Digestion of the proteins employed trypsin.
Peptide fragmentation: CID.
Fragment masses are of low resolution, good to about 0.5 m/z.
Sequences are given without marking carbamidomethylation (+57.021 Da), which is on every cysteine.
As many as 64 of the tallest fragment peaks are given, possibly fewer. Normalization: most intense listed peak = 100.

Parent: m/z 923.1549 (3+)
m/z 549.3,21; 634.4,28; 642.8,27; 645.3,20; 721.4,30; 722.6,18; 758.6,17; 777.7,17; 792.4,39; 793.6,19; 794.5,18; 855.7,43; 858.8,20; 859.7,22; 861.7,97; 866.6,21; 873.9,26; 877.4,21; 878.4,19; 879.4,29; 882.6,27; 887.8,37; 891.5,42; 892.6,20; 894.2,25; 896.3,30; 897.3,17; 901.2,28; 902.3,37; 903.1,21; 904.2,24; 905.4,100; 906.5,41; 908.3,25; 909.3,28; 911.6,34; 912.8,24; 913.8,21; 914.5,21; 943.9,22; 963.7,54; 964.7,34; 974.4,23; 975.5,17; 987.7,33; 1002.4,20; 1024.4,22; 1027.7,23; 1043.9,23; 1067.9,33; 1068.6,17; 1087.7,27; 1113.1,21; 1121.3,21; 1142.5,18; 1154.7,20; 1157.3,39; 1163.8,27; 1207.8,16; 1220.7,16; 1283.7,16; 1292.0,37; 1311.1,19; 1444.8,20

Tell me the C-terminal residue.
R, that is, arginine.

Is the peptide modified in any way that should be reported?
Modifications to report: none.

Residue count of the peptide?
Length: 25 residues.

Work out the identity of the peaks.
634.4 [y5], 721.4 [y6], 792.4 [b15²⁺], 793.6 [y13²⁺], 861.7 [y23³⁺], 873.9 [b16²⁺], 891.5 [y8], 892.6 [y8 isotope], 943.9 [y16²⁺], 987.7 [y17²⁺], 1024.4 [b19²⁺], 1067.9 [b20²⁺], 1157.3 [y20²⁺], 1292.0 [y23²⁺]

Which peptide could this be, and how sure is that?
ANPTALLLSAVMMLRYMGLSPYAQR
Estimated probability: 99%

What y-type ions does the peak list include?
y5, y6, y8, y13, y16, y17, y20 and y23.

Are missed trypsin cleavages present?
1 missed, following R15.

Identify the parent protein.
Isocitrate dehydrogenase [NAD] subunit, mitochondrial (A0A8W8HLL3), residues 302 to 326; it is shared, with other genes numbering 5.